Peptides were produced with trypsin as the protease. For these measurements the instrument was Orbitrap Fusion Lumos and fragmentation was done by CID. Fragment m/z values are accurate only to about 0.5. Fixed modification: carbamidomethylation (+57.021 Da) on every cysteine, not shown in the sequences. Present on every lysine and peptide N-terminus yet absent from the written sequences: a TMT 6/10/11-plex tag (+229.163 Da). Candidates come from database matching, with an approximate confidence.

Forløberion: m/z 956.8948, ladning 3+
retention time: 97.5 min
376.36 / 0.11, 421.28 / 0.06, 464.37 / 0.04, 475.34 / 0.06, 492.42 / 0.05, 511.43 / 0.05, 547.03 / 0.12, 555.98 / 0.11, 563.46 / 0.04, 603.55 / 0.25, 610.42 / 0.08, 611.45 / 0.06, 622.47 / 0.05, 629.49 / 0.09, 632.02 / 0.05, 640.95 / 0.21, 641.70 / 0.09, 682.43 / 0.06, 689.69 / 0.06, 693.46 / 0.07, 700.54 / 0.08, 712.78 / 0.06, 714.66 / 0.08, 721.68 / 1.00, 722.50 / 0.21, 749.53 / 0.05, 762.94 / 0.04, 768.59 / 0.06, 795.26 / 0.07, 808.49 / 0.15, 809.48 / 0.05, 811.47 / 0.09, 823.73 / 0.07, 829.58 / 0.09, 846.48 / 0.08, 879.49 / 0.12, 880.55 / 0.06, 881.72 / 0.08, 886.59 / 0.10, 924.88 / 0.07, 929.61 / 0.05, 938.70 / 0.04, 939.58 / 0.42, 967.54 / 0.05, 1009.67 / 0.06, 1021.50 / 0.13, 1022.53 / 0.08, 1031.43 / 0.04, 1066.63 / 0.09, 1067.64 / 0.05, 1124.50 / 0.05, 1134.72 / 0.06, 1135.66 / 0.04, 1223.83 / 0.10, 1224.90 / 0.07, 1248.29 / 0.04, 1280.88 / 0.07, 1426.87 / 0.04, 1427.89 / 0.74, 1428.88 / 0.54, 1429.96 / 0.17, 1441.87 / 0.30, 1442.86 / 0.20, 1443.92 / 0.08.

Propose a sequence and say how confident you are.
PIAVGTIQTLGFPPIIAAADAM(ox)VK, probability 99%

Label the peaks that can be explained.
* 721.68 = y12++
* 1427.89 = b12
* 1428.88 = b12 isotope
* 1441.87 = y12
* 640.95 = b11++
* 1442.86 = y12 isotope
* 808.49 = y5
* 1021.50 = y8
* 879.49 = y6
* 555.98 = b9++
* 376.36 = y1
* 1223.83 = b10
* 811.47 = b14++
* 881.72 = b7
* 1022.53 = y8 isotope
* 610.42 = b4
* 714.66 = b12++
* 823.73 = y14++
* 1280.88 = b11
* 1224.90 = b10 isotope
* 693.46 = y4
* 1134.72 = y9
* 1009.67 = b8
* 475.34 = y2
* 768.59 = b6
* 880.55 = y6 isotope
* 809.48 = y5 isotope
* 622.47 = y3
* 511.43 = b3
* 762.94 = b13++
* 1135.66 = y9 isotope

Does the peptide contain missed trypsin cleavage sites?
Count: 0.

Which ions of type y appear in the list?
y1, y2, y3, y4, y5, y6, y8, y9, y12 and y14.

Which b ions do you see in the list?
b3, b4, b6, b7, b8, b9, b10, b11, b12, b13 and b14.

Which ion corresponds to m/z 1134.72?
The signal at m/z 1134.72 corresponds to y9, namely the last 9 residues (IAAADAMVK), charge 1+.